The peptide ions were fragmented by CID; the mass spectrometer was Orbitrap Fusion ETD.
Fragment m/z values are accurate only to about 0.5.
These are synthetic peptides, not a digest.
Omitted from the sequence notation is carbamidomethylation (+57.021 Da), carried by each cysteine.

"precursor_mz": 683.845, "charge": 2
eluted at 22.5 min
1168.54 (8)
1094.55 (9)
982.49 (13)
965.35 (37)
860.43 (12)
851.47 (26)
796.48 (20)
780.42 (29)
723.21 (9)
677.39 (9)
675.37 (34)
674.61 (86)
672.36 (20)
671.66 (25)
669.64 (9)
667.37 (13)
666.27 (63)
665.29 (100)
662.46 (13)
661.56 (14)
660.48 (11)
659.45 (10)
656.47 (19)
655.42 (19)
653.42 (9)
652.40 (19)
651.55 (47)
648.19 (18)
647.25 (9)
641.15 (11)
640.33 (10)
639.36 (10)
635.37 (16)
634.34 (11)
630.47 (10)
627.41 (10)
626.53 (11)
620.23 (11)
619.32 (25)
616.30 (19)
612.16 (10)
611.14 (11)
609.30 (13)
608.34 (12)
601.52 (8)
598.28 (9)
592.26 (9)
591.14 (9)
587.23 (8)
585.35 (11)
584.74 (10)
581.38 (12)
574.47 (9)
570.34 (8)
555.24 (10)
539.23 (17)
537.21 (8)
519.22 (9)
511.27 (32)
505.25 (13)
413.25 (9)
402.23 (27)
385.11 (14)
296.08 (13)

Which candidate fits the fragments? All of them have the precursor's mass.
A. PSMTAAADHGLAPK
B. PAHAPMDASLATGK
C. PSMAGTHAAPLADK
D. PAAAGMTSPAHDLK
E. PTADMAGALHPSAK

E, which is PTADMAGALHPSAK.

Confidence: 99%
Ions assigned:
parent-H2O²⁺: 674.61
b10: 965.35
y8: 780.42
y4: 402.23
y9: 851.47
y6: 652.40
a7: 616.30
y5: 539.23
y6-NH3 or y13²⁺: 635.37
b4: 385.11
y10: 982.49
y6-H2O: 634.34
y12²⁺: 584.74
y6 iso1: 653.42
y12: 1168.54
b6: 587.23